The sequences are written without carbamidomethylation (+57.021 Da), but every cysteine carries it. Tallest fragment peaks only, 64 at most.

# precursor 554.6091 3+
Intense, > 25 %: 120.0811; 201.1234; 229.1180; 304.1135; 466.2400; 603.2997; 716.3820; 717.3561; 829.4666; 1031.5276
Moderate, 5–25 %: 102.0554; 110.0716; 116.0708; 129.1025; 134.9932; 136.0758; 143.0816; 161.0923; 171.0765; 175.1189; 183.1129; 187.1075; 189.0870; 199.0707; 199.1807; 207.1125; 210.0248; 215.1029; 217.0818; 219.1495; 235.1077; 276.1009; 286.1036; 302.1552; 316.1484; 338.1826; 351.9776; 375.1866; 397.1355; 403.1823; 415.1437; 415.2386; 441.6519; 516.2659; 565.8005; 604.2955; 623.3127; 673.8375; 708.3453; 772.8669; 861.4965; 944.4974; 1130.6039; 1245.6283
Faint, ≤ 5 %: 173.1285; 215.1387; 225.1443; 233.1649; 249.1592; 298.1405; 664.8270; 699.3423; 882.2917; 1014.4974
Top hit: VESTDVSDLLHQYR
Estimated confidence: confident, 99%
PTMs: none
Formula: C71H112N20O26
Precursor mass error: -0.1 ppm
Explained intensity: 78%
Neutral mass: 1660.805 Da
Residues whose order the peaks leave open: V1-E2
Peak assignments: y1 (175.1189) | y2 (338.1826) | y3 (466.2400) | y4 (603.2997) | y4(2+) (302.1552) | y5 (716.3820) | y6 (829.4666) | y6(2+) (415.2386) | y7 (944.4974) | y8 (1031.5276) | y8(2+) (516.2659) | y9 (1130.6039) | y9(2+) (565.8005) | y10 (1245.6283) | y10(2+) (623.3127) | y11(2+) (673.8375) | y12(2+) (717.3561) | b2 (229.1180) | b3 (316.1484) | y8-NH3 (1014.4974) | y11-H2O(2+) (664.8270) | y12-H2O(2+) (708.3453) | y13-H2O(2+) (772.8669) | b3-H2O (298.1405) | a2 (201.1234) | internal ST-CO (161.0923) | internal ST-H2O (171.0765) | internal VS (187.1075) | internal ST (189.0870) | internal ES-H2O (199.0707) | internal DV (215.1029) | internal ES (217.0818) | internal STD-H2O (286.1036) | internal STD (304.1135) | internal STDV (403.1823) | immonium E (102.0554) | immonium H (110.0716) | immonium Y (136.0758)

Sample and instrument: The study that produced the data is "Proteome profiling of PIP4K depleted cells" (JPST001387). The sample is from Homo sapiens. Recorded for this sample: strain: U2OS; material: cells. Enzyme used for proteolysis: trypsin. Tandem mass spectra were obtained on Q Exactive.